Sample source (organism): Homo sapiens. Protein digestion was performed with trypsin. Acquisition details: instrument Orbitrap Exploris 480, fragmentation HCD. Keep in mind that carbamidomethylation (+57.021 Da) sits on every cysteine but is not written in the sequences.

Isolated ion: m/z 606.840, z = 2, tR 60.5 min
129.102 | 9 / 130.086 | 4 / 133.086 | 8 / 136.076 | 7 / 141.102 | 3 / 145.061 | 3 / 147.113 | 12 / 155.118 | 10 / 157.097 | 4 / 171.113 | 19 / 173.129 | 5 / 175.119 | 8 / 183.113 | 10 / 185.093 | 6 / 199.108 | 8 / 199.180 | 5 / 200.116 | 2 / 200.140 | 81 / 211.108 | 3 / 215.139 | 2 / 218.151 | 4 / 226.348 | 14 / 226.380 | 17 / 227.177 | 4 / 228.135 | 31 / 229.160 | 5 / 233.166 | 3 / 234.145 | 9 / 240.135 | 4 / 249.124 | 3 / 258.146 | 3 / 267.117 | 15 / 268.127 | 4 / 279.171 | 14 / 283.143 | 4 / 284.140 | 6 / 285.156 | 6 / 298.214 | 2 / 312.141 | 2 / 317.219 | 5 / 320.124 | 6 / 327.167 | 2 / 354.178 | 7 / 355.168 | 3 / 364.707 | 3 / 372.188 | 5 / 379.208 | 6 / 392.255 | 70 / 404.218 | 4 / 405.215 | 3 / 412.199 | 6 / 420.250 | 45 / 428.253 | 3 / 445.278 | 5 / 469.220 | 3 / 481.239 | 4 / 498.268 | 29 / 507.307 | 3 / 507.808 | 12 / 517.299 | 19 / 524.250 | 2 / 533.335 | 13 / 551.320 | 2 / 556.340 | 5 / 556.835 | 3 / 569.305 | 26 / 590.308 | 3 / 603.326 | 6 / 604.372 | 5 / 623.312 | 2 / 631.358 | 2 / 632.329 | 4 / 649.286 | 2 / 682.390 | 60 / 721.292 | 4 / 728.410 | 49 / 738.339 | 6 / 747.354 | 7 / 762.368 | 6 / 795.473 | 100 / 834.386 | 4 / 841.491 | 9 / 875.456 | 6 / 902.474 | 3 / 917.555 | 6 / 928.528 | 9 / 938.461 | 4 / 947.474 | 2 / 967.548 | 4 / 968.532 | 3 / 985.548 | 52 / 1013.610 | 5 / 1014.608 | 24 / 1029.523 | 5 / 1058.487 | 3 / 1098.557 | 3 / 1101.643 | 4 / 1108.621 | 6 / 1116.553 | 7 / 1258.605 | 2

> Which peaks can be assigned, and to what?
147.113: y1+, 317.219: y3+, 445.278: y4+, 631.358: y5+, 728.410: y6+, 364.707: y6++, 841.491: y7+, 928.528: y8+, 985.548: y9+, 228.135: b2+, 285.156: b3+, 372.188: b4+, 129.102: y1-H2O+, 130.086: y1-NH3+, 428.253: y4-NH3+, 211.108: b2-NH3+, 268.127: b3-NH3+, 354.178: b4-H2O+, 200.140: a2+, 240.135: internal LGS-H2O, 258.146: internal LGS, 412.199: internal PWQ, 469.220: internal PWQG

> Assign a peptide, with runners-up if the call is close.
  NLGSLPWQGLK	99%

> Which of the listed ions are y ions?
y1, y3, y4, y5, y6, y7, y8 and y9.

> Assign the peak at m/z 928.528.
Ion: y8+. m/z: 928.528. Corresponds to the last 8 residues (SLPWQGLK), charge 1+.

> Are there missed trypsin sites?
Missed cleavages: none.

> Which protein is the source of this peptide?
Casein kinase I isoform delta (CSNK1D, P48730), residues 207 to 217; the same sequence is also encoded elsewhere (other genes: 1).